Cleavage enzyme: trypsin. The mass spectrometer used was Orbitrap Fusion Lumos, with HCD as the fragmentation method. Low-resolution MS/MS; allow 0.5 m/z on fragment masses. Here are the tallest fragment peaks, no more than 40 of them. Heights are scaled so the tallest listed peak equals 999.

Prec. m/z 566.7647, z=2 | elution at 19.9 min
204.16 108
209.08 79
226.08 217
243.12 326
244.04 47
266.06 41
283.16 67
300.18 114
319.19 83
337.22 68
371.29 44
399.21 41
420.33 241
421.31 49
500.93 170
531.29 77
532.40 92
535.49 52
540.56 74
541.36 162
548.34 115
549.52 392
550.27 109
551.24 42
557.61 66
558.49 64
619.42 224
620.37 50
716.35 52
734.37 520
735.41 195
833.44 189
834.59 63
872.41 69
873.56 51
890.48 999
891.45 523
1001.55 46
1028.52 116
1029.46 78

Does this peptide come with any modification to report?
None to report.

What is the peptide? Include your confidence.
NQGVDAQTDGK, probability 99%

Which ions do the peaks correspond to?
890.48 [y9]; 891.45 [y9 isotope]; 734.37 [y7]; 243.12 [b2]; 420.33 [y4]; 619.42 [y6]; 226.08 [b2-NH3]; 735.41 [y7 isotope]; 833.44 [y8]; 500.93 [y10-H2O^2]; 548.34 [y5]; 300.18 [b3]; 204.16 [y2]; 319.19 [y3]; 531.29 [y5-NH3]; 872.41 [y9-H2O]; 283.16 [b3-NH3]; 834.59 [y8 isotope]; 716.35 [y7-H2O]; 620.37 [y6 isotope]; 421.31 [y4 isotope]; 1001.55 [y10-NH3]; 371.29 [a4]; 399.21 [b4]

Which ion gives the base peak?
Ion: y9. m/z: 890.48. Corresponds to the last 9 residues (GVDAQTDGK), charge 1+.

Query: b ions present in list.
b2, b3 and b4.

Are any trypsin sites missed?
No site was missed.

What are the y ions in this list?
y2, y3, y4, y5, y6, y7, y8 and y9.